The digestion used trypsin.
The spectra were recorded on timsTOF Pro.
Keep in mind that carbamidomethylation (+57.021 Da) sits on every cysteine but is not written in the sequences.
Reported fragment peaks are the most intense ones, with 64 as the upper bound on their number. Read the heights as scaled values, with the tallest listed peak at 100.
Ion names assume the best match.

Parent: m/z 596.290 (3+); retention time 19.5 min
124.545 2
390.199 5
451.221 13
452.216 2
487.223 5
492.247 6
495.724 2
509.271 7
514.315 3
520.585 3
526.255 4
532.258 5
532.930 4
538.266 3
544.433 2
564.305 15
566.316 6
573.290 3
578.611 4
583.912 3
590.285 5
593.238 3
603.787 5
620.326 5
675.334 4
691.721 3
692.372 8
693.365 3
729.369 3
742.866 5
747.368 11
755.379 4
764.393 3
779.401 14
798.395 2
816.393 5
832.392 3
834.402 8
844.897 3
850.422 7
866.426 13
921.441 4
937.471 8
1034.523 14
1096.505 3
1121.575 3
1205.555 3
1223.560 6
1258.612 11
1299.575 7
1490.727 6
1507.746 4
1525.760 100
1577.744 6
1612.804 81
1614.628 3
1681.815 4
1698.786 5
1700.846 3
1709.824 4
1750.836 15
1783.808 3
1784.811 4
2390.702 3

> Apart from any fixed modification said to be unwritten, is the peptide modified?
The answer is no.

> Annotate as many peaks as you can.
y6 2+ = 390.199, y3 = 451.221, b10-H2O 2+ = 452.216, y4 = 564.305, p-H2O 3+ = 590.285, y5-NH3 = 675.334, y5 = 692.372, y6 = 779.401, y15-NH3 2+ = 798.395, b9-H2O = 832.392, y7 = 866.426, b10 = 921.441, y8 = 937.471, y9 = 1034.523, y10 = 1121.575, b13-H2O = 1205.555, b13 = 1223.560, y11 = 1258.612, y14-H2O = 1507.746, y14 = 1525.760, y15 = 1612.804, y16-H2O = 1681.815

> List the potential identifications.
{"SSSPGLHSPASSQIFER": "confident, 99%"}

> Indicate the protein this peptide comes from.
Uncharacterized protein (PDIGIT_LOCUS15617, A0A9W4XVJ0), residues 96 to 112.

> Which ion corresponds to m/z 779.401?
m/z: 779.401 | Ion: y6 | Description: the last 6 residues (SQIFER), charge 1+